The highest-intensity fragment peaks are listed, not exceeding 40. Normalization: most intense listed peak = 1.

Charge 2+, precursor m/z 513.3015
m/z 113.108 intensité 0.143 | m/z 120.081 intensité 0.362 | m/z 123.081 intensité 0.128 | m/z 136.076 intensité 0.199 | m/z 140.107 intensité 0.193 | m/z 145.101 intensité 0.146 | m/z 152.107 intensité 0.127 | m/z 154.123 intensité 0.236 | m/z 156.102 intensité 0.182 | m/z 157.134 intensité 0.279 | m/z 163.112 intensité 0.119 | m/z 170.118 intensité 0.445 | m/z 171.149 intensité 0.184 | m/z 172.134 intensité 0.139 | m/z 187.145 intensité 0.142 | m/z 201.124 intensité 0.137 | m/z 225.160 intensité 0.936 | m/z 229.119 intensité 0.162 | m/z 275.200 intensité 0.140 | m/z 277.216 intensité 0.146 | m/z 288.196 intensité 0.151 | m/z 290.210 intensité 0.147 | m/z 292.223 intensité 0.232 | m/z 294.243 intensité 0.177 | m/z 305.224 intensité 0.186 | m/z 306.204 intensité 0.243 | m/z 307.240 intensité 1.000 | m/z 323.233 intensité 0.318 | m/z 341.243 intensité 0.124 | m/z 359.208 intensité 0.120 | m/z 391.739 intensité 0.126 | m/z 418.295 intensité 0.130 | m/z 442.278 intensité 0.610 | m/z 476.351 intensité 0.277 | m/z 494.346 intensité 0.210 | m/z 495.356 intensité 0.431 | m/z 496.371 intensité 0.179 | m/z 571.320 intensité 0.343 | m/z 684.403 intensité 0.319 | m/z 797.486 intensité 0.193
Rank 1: LDLLEPLGR [very strong, 99%]
PTMs: none
Formula: C46H80N12O14
Theoretical neutral mass: 1024.5917 Da
Matched intensity: 18%
Bonds covered: 4 of 8
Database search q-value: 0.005
Protein match: Spectrin beta chain, erythrocytic (SPTB, P11277)
Neutral mass: 1024.588 Da
Residues whose order the peaks leave open: L1-D2, P6-R9
Annotated peaks: 201.124: a2 | 229.119: b2 | 442.278: y4 | 571.320: y5 | 684.403: y6 | 797.486: y7

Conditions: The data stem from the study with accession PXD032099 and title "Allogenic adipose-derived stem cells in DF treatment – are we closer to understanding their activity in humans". The sample was obtained from Homo sapiens. Sample conditions: material: wound scraping; clinical group: neuropathic diabetic foot ulcer. The proteins were cleaved with trypsin. The mass spectrometer used for acquisition was Q Exactive. Note that fragments of known charge are reported as if singly charged.